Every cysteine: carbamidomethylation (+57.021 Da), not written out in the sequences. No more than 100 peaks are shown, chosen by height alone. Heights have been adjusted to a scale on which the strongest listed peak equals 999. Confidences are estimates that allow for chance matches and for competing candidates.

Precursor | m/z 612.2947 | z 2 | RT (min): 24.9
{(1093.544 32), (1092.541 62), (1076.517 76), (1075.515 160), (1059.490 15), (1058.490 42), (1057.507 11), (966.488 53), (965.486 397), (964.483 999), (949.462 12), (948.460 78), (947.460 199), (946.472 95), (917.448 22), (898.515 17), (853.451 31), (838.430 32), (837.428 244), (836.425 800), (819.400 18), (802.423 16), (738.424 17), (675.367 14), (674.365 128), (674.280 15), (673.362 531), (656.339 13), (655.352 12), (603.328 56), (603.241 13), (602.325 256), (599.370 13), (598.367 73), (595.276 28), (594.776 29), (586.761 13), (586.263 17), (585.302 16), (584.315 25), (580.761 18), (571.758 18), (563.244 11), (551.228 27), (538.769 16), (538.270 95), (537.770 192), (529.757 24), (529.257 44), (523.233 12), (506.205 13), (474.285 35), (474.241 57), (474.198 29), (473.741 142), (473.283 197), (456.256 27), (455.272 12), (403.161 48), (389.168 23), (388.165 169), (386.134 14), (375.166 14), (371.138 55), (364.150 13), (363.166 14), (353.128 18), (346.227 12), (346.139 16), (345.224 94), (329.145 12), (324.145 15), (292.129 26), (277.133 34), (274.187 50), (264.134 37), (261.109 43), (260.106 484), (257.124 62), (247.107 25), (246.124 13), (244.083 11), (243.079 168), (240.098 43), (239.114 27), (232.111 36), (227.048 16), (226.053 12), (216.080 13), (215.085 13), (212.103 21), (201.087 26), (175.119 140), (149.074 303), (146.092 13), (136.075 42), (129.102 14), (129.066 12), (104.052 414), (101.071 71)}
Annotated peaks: 175.119 is y1 +R, 274.187 is y2 +V, 345.224 is y3 +A, 473.283 is y4 +Q, 602.325 is y5 +E, 673.362 is y6 +A, 836.425 is y7 +Y, 964.483 is y8 +Q, 1092.541 is y9 +Q, 260.106 is b2 +MQ, 388.165 is b3 +Q, 551.228 is b4 +Y, 455.272 is y4-H2O, 456.256 is y4-NH3, 584.315 is y5-H2O, 585.302 is y5-NH3, 655.352 is y6-H2O, 656.339 is y6-NH3, 819.400 is y7-NH3, 946.472 is y8-H2O, 947.460 is y8-NH3, 473.741 is y8-H2O^2+, 1075.515 is y9-NH3, 537.770 is y9-H2O^2+, 243.079 is b2-NH3, 371.138 is b3-NH3, 232.111 is a2, 523.233 is a4, 201.087 is int. AE, 257.124 is int. QQ, 264.134 is int. QY-CO, 292.129 is int. QY, 329.145 is int. AEQ, 346.139 is int. YAE-H2O, 363.166 is int. QYA, 364.150 is int. YAE, 101.071 is immonium Q, 104.052 is immonium M, 136.075 is immonium Y, 244.083 is b2-NH3 iso1, 261.109 is b2 iso1, 346.227 is y3 iso1, 389.168 is b3 iso1, 474.241 is y8-H2O^2+ iso1, 538.270 is y9-H2O^2+ iso1, 538.769 is y9-H2O^2+ iso2, 603.328 is y5 iso1, 674.365 is y6 iso1, 675.367 is y6 iso2, 837.428 is y7 iso1, 838.430 is y7 iso2, 948.460 is y8-NH3 iso1, 949.462 is y8-NH3 iso2, 965.486 is y8 iso1, 966.488 is y8 iso2, 1076.517 is y9-NH3 iso1, 1093.544 is y9 iso1
Top hit: MQQYAEQAVR [99%]
PTMs: none; Calculated monoisotopic mass: 1222.5765 Da; Matched intensity: 85%; Backbone bonds with an ion: 9 of 9; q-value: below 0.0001; Neutral mass: 1222.575 Da; Order taken from the database: none

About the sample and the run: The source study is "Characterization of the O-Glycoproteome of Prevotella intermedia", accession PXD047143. The sample was taken from Prevotella intermedia ATCC 25611 = DSM 20706. Sample conditions: strain: ATCC 25611. The protease used was trypsin. Spectrometer: Orbitrap Fusion Lumos.